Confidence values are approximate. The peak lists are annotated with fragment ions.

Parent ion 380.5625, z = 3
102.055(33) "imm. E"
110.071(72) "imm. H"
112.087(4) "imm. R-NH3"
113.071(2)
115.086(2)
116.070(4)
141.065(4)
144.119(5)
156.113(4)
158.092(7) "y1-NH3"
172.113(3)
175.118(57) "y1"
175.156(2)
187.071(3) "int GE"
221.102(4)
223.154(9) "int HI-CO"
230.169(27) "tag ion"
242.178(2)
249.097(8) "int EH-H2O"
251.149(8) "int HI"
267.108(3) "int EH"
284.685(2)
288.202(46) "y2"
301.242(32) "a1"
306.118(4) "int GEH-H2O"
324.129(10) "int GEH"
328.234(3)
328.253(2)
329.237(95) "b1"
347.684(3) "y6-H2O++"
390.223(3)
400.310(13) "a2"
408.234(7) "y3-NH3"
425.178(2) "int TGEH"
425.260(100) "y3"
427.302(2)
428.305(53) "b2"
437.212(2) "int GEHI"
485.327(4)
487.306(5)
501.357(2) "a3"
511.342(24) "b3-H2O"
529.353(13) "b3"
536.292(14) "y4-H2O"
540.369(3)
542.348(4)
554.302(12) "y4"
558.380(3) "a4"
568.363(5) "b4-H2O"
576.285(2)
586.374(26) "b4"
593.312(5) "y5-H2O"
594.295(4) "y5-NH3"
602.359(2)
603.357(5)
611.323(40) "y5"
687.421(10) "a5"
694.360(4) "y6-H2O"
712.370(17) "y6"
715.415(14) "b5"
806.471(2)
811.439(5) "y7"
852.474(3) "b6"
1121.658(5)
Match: (tmt)-VVTGEHIR
ID confidence: 99%
Formula: C47[13C]4H87N14[15N]O14 | Share of listed intensity explained: 91% | Protein: Peptidase S1 domain-containing protein (NEMVEDRAFT_v1g170524, A7SGX1) | Residues: 66-73 | Organism: Nematostella vectensis | Precursor neutral mass: 1138.666 Da | Residues whose order the peaks leave open: none

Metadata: Sampled organism(s): Nematostella vectensis. Protein cleavage by trypsin. Source instrument: Q Exactive.